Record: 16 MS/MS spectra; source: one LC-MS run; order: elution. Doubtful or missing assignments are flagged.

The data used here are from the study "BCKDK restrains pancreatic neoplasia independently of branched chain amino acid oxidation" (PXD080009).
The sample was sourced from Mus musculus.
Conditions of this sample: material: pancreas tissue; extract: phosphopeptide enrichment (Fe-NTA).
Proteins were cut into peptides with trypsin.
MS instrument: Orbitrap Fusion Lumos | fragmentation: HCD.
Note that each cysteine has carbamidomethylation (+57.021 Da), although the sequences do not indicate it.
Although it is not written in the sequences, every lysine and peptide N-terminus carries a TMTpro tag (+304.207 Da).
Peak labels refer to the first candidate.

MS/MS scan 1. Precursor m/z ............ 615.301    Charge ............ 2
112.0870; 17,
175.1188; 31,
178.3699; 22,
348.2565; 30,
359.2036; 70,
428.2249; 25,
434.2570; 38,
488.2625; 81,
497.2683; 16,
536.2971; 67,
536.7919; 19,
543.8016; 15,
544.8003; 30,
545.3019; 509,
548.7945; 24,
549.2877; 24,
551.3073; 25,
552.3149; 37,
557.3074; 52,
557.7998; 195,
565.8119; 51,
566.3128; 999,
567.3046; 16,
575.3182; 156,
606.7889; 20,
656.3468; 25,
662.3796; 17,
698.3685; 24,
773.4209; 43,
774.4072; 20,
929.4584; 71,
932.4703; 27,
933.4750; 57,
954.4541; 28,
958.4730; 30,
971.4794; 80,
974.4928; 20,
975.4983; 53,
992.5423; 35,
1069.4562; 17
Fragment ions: 175.1188 [y1], 359.2036 [y3], 434.2570 [b1], 428.2249 [y4-H3PO4], 698.3685 [y6-H3PO4], 773.4209 [b4-H3PO4], 566.3128 [precursor-H3PO4++], 606.7889 [precursor-NH3++], 112.0870 [imm R-NH3]
Possible sequences:
  ENRS[Phospho]PSR [strong, 95%]
Bond coverage: 3 of 6
Measured neutral mass: 1228.587 Da

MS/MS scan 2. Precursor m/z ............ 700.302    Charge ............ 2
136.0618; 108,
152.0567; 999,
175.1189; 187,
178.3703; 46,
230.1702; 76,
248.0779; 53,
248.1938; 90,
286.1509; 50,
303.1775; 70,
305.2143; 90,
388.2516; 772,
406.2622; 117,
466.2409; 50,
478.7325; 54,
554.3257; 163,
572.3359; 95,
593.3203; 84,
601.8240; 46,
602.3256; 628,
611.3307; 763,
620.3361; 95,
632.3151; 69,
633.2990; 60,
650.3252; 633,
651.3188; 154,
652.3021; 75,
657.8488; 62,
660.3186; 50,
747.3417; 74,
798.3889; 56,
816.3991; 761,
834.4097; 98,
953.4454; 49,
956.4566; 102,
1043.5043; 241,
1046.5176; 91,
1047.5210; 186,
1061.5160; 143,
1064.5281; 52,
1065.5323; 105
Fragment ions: 175.1189 [y1], 303.1775 [y2], 466.2409 [y3], 650.3252 [y5], 286.1509 [y2-NH3], 632.3151 [y5-H2O], 633.2990 [y5-NH3], 816.3991 [y7-H3PO4], 652.3021 [b3-H3PO4], 651.3188 [precursor-H3PO4++], 305.2143 [cleaved tag]
Possible sequences:
  T[Phospho]PS[Phospho]PSYQR [very strong, 98%]
Bond coverage: 4 of 7
Organism: Mus musculus
Measured neutral mass: 1398.589 Da

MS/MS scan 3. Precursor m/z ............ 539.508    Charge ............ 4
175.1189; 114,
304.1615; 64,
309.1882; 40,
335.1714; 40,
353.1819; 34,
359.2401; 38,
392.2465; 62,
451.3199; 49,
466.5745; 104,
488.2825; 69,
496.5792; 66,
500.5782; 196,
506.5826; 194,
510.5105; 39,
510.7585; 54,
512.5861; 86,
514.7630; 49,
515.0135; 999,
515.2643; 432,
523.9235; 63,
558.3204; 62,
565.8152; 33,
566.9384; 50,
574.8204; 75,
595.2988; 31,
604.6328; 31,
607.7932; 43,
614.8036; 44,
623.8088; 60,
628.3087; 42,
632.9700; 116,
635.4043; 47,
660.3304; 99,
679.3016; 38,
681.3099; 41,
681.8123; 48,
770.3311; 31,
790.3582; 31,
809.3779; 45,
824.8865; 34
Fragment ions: 175.1189 [y1], 359.2401 [y3], 488.2825 [y4], 660.3304 [y6], 500.5782 [y13+++], 392.2465 [b1], 558.3204 [b3-H3PO4], 628.3087 [a3], 515.0135 [precursor-H3PO4++++], 515.2643 [precursor-H3PO4++++ M+1]
Possible sequences:
  SPS[Phospho]PGRREEDGDELAR [strong, 85%]
Bond coverage: 6 of 15
Organism: Mus musculus
Measured neutral mass: 2154.003 Da

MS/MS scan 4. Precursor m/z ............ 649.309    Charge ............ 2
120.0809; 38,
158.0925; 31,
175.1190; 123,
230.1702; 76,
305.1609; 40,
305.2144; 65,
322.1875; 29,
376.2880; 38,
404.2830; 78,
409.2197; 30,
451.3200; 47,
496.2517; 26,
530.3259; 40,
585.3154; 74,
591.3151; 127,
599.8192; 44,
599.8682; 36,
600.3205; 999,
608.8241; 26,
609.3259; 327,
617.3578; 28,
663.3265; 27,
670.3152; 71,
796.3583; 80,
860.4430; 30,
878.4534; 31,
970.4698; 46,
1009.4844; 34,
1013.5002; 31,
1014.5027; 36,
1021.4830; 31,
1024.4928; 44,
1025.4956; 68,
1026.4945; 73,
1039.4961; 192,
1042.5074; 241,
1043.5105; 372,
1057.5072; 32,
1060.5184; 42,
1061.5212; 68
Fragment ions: 175.1190 [y1], 322.1875 [y2], 409.2197 [y3], 496.2517 [y4], 670.3152 [y6], 404.2830 [b1], 158.0925 [y1-NH3], 305.1609 [y2-NH3], 796.3583 [y8-H3PO4], 530.3259 [b3-H3PO4], 617.3578 [b4-H3PO4], 878.4534 [b7-H3PO4], 376.2880 [a1], 600.3205 [precursor-H3PO4++], 120.0809 [imm F], 305.2144 [cleaved tag]
Possible sequences:
  VGS[Phospho]SSSSFR [very strong, 98%]
Bond coverage: 6 of 8
Organism: Mus musculus
Measured neutral mass: 1296.603 Da

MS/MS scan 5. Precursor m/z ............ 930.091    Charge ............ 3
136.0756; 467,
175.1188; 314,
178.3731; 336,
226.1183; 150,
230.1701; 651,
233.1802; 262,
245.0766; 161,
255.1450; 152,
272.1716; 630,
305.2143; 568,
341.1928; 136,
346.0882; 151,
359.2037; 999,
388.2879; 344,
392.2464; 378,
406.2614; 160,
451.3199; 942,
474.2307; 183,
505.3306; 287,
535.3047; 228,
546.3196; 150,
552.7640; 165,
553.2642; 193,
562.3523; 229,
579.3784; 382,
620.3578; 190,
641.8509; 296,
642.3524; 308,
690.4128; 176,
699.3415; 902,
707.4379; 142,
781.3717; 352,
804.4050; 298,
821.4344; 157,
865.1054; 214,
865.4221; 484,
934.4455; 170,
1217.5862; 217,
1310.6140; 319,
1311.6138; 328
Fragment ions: 175.1188 [y1], 272.1716 [y2], 359.2037 [y3], 474.2307 [y4], 699.3415 [y6], 406.2614 [b1], 535.3047 [b2], 781.3717 [b4], 255.1450 [y2-NH3], 341.1928 [y3-H2O], 865.4221 [y8-H3PO4], 1310.6140 [y12-H3PO4], 641.8509 [b6-H3PO4++], 305.2143 [cleaved tag], 642.3524 [b6-H3PO4++ M+1], 1311.6138 [y12-H3PO4 M+1]
Possible sequences:
  TEMDKS[Phospho]PFNSPS[Phospho]PQDSPR [strong, 95%]
Bond coverage: 8 of 17
Organism: Mus musculus
Measured neutral mass: 2787.251 Da

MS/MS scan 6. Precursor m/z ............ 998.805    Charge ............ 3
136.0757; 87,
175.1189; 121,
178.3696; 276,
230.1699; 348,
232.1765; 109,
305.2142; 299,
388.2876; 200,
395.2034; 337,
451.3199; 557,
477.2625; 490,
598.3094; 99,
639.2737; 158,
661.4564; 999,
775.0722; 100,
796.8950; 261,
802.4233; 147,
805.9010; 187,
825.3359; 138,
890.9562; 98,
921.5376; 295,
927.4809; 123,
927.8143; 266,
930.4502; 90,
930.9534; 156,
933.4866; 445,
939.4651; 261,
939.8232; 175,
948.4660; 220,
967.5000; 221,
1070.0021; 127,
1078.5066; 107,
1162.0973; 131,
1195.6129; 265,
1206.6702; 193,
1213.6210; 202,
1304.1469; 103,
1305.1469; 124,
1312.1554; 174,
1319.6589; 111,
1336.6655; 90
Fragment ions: 451.3199 [y1], 661.4564 [y3], 921.5376 [y5], 1206.6702 [y8], 477.2625 [b2], 802.4233 [y12-H3PO4++], 967.5000 [b6-H3PO4], 1195.6129 [b8-H3PO4], 598.3094 [b8-H3PO4++], 305.2142 [cleaved tag]
Possible sequences:
  GDHNRT[Phospho]LDRS[Phospho]GDLGDMEPLK [strong, 90%]
Bond coverage: 5 of 19
Organism: Mus musculus
Measured neutral mass: 2993.393 Da

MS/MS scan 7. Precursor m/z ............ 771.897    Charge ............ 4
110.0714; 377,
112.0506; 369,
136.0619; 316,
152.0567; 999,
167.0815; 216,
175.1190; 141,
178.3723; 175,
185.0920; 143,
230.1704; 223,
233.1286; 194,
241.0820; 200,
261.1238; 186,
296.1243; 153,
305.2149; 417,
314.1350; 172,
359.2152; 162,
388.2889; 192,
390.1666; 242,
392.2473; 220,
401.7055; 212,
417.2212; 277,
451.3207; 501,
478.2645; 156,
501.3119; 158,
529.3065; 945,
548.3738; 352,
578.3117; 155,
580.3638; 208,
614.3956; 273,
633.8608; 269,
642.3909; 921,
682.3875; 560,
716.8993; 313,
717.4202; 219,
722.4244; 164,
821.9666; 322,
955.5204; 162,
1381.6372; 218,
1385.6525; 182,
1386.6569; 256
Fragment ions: 451.3207 [y1], 580.3638 [y2], 717.4202 [y3], 359.2152 [y3++], 633.8608 [y9++], 682.3875 [y10++], 392.2473 [b1], 529.3065 [b2], 642.3909 [b3], 955.5204 [b6], 478.2645 [b6++], 716.8993 [y11-H3PO4++], 821.9666 [y13-H3PO4++], 501.3119 [a2], 614.3956 [a3], 167.0815 [internal PS-H2O], 185.0920 [internal PS], 233.1286 [internal PY-CO], 261.1238 [internal PY], 296.1243 [internal PSE-H2O], 314.1350 [internal PSE], 390.1666 [internal EPY], 110.0714 [imm H], 305.2149 [cleaved tag]
Possible sequences:
  SHIPSEPYEPIS[Phospho]PPQGPAVHEK [strong, 95%]
Bond coverage: 9 of 21
Organism: Mus musculus
Measured neutral mass: 3083.559 Da

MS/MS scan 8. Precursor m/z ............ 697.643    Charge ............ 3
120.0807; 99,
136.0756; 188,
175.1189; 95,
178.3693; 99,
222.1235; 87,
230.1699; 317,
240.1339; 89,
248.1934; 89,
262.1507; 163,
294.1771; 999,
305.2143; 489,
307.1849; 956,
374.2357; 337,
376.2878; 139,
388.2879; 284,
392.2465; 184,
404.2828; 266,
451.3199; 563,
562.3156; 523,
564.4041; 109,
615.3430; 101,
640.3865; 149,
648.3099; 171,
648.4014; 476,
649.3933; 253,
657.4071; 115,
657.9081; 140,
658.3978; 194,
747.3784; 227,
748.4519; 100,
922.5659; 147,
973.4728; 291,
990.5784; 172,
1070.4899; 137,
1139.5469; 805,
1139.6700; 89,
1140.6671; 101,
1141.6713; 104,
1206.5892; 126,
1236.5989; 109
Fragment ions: 175.1189 [y1], 262.1507 [y2], 648.3099 [y5], 747.3784 [y6], 973.4728 [y8], 392.2465 [b1], 1139.5469 [y10-H3PO4], 1236.5989 [y11-H3PO4], 562.3156 [b3-H3PO4], 305.2143 [cleaved tag]
Possible sequences:
  STS[Phospho]PPPS[Phospho]PEVWAESR [strong, 90%]
  ST[Phospho]SPPPS[Phospho]PEVWAESR [very weak, 5%]
Positional isomers that this scan does not fully resolve.
Bond coverage: 6 of 14
Organism: Mus musculus
Measured neutral mass: 2089.907 Da

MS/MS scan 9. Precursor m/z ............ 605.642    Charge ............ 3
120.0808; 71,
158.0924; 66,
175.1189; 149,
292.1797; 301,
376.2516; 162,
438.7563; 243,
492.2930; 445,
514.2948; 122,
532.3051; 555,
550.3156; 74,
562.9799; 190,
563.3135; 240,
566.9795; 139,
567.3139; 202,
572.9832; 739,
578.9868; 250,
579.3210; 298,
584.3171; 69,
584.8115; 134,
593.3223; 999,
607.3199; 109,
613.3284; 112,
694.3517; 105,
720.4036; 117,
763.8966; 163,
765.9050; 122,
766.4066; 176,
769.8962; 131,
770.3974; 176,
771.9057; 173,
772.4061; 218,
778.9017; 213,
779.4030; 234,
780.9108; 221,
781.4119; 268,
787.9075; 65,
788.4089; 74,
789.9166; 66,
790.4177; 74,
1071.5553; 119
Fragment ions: 175.1189 [y1], 492.2930 [y4], 607.3199 [y5], 720.4036 [y6], 438.7563 [y7++], 593.3223 [y10++], 376.2516 [b1], 158.0924 [y1-NH3], 1071.5553 [y9-NH3], 584.3171 [y10-H2O++], 584.8115 [y10-NH3++], 532.3051 [b3-H3PO4], 613.3284 [b9-H3PO4++], 572.9832 [precursor-H3PO4+++], 579.3210 [internal PPDRI], 694.3517 [internal PPDRID], 120.0808 [imm F]
Possible sequences:
  ASS[Phospho]PPDRIDIFGR [strong, 95%]
  AS[Phospho]SPPDRIDIFGR [very weak, 5%]
Positional isomers that this scan does not fully resolve.
Bond coverage: 7 of 12
Organism: Mus musculus
Measured neutral mass: 1813.904 Da

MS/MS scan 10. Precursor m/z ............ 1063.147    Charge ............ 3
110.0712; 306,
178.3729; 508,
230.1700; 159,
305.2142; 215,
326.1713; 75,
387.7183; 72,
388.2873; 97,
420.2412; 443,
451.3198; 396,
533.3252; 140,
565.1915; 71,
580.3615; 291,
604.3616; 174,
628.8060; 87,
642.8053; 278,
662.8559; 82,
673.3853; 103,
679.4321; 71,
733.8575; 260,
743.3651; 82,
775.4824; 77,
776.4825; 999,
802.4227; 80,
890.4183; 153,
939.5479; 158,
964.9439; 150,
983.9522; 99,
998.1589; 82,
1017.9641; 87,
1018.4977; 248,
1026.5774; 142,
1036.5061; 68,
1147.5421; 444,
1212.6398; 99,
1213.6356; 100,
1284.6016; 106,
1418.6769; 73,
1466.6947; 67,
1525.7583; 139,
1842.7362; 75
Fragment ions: 451.3198 [y1], 580.3615 [y2], 679.4321 [y3], 776.4825 [y4], 939.5479 [y5], 1026.5774 [y6], 1212.6398 [y8], 1525.7583 [y11], 420.2412 [b1], 533.3252 [b2], 604.3616 [b3], 673.3853 [b4-H3PO4], 802.4227 [b5-H3PO4], 1018.4977 [b7-H3PO4], 1147.5421 [b8-H3PO4], 1284.6016 [b9-H3PO4], 642.8053 [b9-H3PO4++], 1842.7362 [b13-H2O], 326.1713 [internal PVE], 110.0712 [imm H], 305.2142 [cleaved tag], 1213.6356 [y8 M+1]
Possible sequences:
  DIAS[Phospho]ETDEHLS[Phospho]PTDGESYPVEK [moderate, 75%]
  DIASET[Phospho]DEHLS[Phospho]PTDGESYPVEK [very weak, 20%]
Positional isomers that this scan does not fully resolve.
Organism: Mus musculus
Measured neutral mass: 3186.419 Da

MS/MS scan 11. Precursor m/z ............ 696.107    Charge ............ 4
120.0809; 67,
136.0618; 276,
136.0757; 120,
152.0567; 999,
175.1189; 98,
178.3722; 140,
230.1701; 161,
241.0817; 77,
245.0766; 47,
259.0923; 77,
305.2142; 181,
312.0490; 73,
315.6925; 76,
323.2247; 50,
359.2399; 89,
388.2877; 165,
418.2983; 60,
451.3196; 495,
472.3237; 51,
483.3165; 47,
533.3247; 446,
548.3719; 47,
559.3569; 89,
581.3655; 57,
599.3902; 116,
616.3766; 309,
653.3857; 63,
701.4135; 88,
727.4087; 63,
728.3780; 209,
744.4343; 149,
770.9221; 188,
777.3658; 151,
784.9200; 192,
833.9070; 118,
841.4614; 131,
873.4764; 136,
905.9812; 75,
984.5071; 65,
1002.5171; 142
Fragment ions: 175.1189 [y1], 359.2399 [y3], 472.3237 [y4], 559.3569 [y5], 616.3766 [y6], 744.4343 [y7], 873.4764 [y8], 1002.5171 [y9], 418.2983 [b1], 533.3247 [b2], 701.4135 [b4], 777.3658 [b11++], 833.9070 [b12++], 727.4087 [y7-NH3], 984.5071 [y9-H2O], 728.3780 [b11-H3PO4++], 784.9200 [b12-H3PO4++], 841.4614 [b13-H3PO4++], 905.9812 [b14-H3PO4++], 241.0817 [internal EE-H2O], 259.0923 [internal EE], 305.2142 [cleaved tag]
Possible sequences:
  LDPAQS[Phospho]ASRENLLEEQGSIALR [moderate, 65%]
  LDPAQSAS[Phospho]RENLLEEQGSIALR [very weak, 35%]
Positional isomers that this scan does not fully resolve.
Organism: Mus musculus
Measured neutral mass: 2780.399 Da

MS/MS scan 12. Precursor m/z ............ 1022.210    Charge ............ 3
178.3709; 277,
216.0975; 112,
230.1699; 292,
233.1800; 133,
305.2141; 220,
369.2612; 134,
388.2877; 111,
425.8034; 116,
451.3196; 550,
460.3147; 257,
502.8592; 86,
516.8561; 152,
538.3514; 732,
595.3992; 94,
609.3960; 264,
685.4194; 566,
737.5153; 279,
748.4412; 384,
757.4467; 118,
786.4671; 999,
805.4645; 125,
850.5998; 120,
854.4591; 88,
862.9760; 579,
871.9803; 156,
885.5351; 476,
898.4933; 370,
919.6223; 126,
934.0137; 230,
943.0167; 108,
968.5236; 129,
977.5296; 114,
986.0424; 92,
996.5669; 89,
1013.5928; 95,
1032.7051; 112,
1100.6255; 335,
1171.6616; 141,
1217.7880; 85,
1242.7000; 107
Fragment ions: 451.3196 [y1], 538.3514 [y2], 685.4194 [y3], 786.4671 [y4], 885.5351 [y5], 1013.5928 [y6], 1100.6255 [y7], 1171.6616 [y8], 1242.7000 [y9], 737.5153 [b1], 369.2612 [b1++], 850.5998 [b2], 425.8034 [b2++], 996.5669 [y6-NH3], 919.6223 [b3-H3PO4], 460.3147 [b3-H3PO4++], 1032.7051 [b4-H3PO4], 516.8561 [b4-H3PO4++], 1217.7880 [b6-H3PO4], 609.3960 [b6-H3PO4++], 748.4412 [b8-H3PO4++], 805.4645 [b9-H3PO4++], 862.9760 [b10-H3PO4++], 898.4933 [b11-H3PO4++], 934.0137 [b12-H3PO4++], 977.5296 [b13-H3PO4++], 216.0975 [internal SQ], 305.2141 [cleaved tag]
Possible sequences:
  KLS[Phospho]IGQYDNDAASQVTFSK [very strong, 99%]
Bond coverage: 11 of 18
Organism: Mus musculus
Measured neutral mass: 3063.608 Da

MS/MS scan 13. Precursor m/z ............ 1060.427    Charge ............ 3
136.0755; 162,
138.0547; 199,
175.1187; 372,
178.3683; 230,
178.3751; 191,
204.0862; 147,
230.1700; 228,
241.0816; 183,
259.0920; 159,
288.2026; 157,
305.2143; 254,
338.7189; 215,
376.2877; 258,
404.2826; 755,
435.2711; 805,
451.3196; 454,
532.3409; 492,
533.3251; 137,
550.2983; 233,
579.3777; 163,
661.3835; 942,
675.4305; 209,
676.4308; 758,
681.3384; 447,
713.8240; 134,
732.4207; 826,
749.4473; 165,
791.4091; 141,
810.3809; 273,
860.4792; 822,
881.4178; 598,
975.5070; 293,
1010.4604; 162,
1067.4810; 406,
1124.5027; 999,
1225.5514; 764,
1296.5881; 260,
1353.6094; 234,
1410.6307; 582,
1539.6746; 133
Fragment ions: 175.1187 [y1], 288.2026 [y2], 435.2711 [y3], 550.2983 [y4], 681.3384 [y5], 810.3809 [y6], 881.4178 [y7], 1010.4604 [y8], 1067.4810 [y9], 1124.5027 [y10], 1225.5514 [y11], 1296.5881 [y12], 1353.6094 [y13], 1410.6307 [y14], 1539.6746 [y15], 404.2826 [b1], 532.3409 [b2], 661.3835 [b3], 732.4207 [b4], 860.4792 [b5], 975.5070 [b6], 376.2877 [a1], 305.2143 [cleaved tag]
Possible sequences:
  VQEAQDS[Phospho]DS[Phospho]DTEGGATGGEAEMDFLR [weak, 55%]
  VQEAQDS[Phospho]DSDT[Phospho]EGGATGGEAEMDFLR [very weak, 30%]
  VQEAQDSDS[Phospho]DT[Phospho]EGGATGGEAEMDFLR [very weak, 15%]
Positional isomers that this scan does not fully resolve.
Organism: Mus musculus
Measured neutral mass: 3178.259 Da

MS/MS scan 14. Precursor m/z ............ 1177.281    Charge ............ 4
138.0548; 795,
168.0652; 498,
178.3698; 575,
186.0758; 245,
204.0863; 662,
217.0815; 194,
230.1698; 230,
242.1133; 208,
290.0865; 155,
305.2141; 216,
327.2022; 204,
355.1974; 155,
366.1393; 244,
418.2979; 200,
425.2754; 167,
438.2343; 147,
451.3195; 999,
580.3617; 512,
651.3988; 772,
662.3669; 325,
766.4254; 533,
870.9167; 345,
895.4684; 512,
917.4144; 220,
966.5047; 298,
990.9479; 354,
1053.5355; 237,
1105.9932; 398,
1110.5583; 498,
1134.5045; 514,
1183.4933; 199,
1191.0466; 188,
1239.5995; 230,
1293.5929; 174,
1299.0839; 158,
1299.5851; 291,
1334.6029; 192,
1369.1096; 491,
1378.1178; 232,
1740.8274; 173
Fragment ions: 451.3195 [y1], 580.3617 [y2], 651.3988 [y3], 766.4254 [y4], 895.4684 [y5], 966.5047 [y6], 1053.5355 [y7], 1110.5583 [y8], 1239.5995 [y9], 1740.8274 [y14], 870.9167 [y14++], 418.2979 [b1], 662.3669 [b3], 1293.5929 [b8], 1183.4933 [b17++], 917.4144 [b13-H3PO4++], 990.9479 [b14-H3PO4++], 1105.9932 [b16-H3PO4++], 1134.5045 [b17-H3PO4++], 1191.0466 [b18-H3PO4++], 1299.0839 [b20-H3PO4++], 1334.6029 [b21-H3PO4++], 1378.1178 [b22-H3PO4++], 217.0815 [internal SE], 242.1133 [internal PSG], 355.1974 [internal LPSG], 305.2141 [cleaved tag], 1299.5851 [b20-H3PO4++ M+1]
Possible sequences:
  LEDQMQEDREEGS[Phospho]FTEGLSEASLPSGLM[Oxidation]EGSAEDAEK [very strong, 98%]
Bond coverage: 14 of 36
Organism: Mus musculus
Measured neutral mass: 4705.095 Da

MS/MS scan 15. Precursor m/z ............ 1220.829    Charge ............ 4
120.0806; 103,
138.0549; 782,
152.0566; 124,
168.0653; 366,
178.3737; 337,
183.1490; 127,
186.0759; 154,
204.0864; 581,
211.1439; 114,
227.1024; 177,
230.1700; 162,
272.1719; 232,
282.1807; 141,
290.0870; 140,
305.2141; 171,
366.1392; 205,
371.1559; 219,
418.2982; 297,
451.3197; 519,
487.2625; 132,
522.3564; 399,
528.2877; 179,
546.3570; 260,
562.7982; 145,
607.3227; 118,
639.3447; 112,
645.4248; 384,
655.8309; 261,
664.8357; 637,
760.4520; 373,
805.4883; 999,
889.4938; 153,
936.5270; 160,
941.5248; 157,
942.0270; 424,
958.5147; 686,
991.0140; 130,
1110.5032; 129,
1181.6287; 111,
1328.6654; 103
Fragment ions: 451.3197 [y1], 522.3564 [y2], 805.4883 [y4], 936.5270 [y5], 1181.6287 [y8], 1110.5032 [y16++], 418.2982 [b1], 546.3570 [b2], 645.4248 [b3], 760.4520 [b4], 889.4938 [b5], 958.5147 [b6-H3PO4], 1328.6654 [b10-H3PO4], 183.1490 [internal PL-CO], 211.1439 [internal PL], 227.1024 [internal PE], 282.1807 [internal PLA], 371.1559 [internal PSAD], 639.3447 [internal PLATQQ], 305.2141 [cleaved tag]
Possible sequences:
  IQVDES[Phospho]PSADLLGSPEPLATQQPQEEEEHCASSMPWAK [strong, 90%]
Bond coverage: 11 of 37
Organism: Mus musculus
Measured neutral mass: 4879.287 Da

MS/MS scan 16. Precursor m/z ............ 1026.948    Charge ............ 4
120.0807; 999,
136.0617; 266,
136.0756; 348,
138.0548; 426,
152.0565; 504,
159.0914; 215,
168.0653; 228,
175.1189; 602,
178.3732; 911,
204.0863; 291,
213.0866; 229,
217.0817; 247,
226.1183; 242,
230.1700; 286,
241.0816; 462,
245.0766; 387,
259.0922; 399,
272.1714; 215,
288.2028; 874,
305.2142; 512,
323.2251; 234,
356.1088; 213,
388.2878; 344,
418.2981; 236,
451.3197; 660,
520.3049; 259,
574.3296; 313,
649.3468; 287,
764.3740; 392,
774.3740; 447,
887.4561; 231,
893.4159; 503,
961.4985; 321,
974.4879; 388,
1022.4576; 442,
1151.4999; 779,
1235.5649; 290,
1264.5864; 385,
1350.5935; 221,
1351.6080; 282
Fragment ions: 175.1189 [y1], 288.2028 [y2], 774.3740 [y6], 887.4561 [y7], 974.4879 [y8], 1235.5649 [y10], 1350.5935 [y11], 520.3049 [b2], 649.3468 [b3], 764.3740 [b4], 893.4159 [b5], 1022.4576 [b6], 1151.4999 [b7], 1264.5864 [b8], 1351.6080 [b9], 217.0817 [internal SE], 241.0816 [internal EE-H2O], 245.0766 [internal ED], 259.0922 [internal EE], 120.0807 [imm F], 305.2142 [cleaved tag]
Possible sequences:
  SQEDEEEISTS[Phospho]PGVSEFVSDAFDTCSLNQEDLR [weak, 60%]
  SQEDEEEISTSPGVSEFVS[Phospho]DAFDTCSLNQEDLR [very weak, 15%]
  SQEDEEEISTSPGVS[Phospho]EFVSDAFDTCSLNQEDLR [very weak, 10%]
Positional isomers that this scan does not fully resolve.
Organism: Mus musculus
Measured neutral mass: 4103.763 Da